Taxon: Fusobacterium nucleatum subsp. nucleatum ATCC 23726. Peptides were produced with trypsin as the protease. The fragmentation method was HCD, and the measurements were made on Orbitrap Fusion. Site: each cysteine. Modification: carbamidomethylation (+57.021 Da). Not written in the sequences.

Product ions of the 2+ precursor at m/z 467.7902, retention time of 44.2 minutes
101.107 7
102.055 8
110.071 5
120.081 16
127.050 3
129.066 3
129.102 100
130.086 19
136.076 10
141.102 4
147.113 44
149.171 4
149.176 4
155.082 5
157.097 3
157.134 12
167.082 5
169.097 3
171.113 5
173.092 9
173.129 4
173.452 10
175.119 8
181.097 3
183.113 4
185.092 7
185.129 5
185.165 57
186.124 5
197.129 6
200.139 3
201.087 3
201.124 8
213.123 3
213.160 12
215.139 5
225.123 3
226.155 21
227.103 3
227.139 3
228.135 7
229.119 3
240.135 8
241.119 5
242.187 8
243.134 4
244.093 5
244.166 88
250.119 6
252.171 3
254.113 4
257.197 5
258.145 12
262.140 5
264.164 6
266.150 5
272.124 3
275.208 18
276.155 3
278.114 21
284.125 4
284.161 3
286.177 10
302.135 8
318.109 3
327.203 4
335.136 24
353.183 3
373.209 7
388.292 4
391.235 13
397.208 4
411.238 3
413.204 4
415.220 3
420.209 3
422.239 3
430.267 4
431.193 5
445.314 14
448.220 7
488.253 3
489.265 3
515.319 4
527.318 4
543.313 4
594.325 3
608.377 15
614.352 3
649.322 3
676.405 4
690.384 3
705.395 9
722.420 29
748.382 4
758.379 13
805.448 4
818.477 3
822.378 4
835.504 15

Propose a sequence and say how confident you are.
VLNYGLKK
Assignment confidence: 0.99
Close rivals: -

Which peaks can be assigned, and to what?
  147.113 y1 +K
  275.208 y2 +K
  388.292 y3 +L
  445.314 y4 +G
  608.377 y5 +Y
  722.420 y6 +N
  835.504 y7 +L
  213.160 b2 +VL
  327.203 b3 +N
  129.102 y1-H2O
  130.086 y1-NH3
  257.197 y2-H2O
  705.395 y6-NH3
  818.477 y7-NH3
  185.165 a2
  335.136 internal NYG
  448.220 internal LNYG
  101.107 imm(K)
  136.076 imm(Y)
Probably mixed in: KETAIFPK (2+), giving y2 244.166, b2 258.145, y3 391.235, b5 543.313, y6 676.405, b6 690.384, y7 805.448